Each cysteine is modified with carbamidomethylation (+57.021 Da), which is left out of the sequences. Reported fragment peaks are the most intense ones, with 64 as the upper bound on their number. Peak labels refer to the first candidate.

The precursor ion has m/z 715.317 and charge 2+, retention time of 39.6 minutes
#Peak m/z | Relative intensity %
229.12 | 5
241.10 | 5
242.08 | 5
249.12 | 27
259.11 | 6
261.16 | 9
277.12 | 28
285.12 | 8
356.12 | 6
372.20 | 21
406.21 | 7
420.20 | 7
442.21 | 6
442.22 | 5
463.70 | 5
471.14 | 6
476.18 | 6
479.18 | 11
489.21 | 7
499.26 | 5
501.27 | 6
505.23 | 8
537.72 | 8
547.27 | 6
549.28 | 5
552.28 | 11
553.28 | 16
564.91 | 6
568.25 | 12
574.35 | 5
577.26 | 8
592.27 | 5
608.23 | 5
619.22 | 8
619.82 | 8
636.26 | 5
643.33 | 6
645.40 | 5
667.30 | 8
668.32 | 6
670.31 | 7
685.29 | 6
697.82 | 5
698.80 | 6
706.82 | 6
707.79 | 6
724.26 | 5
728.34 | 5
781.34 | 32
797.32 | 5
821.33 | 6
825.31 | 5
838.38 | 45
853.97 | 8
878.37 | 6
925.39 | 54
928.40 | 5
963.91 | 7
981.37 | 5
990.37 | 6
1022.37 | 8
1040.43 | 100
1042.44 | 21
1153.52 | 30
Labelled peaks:
ID internal	229.12
a_2	249.12
b_2-H2O	259.11
y_2	261.16
b_2	277.12
b_3-H2O	372.20
b_4	505.23
y_5	552.28
y_11-H2O 2+	568.25
y_11 2+	577.26
b_5	592.27
y_6	667.30
y_7	781.34
y_8-NH3	821.33
y_8	838.38
b_8	878.37
y_9	925.39
y_10	1040.43
y_11	1153.52
Leading candidate: EFIDSGNDFSGNK (0.99)
Molecular formula: C61H88N16O24; Monoisotopic mass: 1428.6157 Da; Matched intensity: 58%; Backbone bonds with an ion: 8 of 12; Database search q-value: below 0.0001; Source protein: TonB-dependent receptor (Fjoh_0423, A5FMW0); Location: 568-580; Organism: Flavobacterium johnsoniae

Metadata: Species: Flavobacterium johnsoniae. The digestion used trypsin. What were the spectra measured on? timsTOF Pro.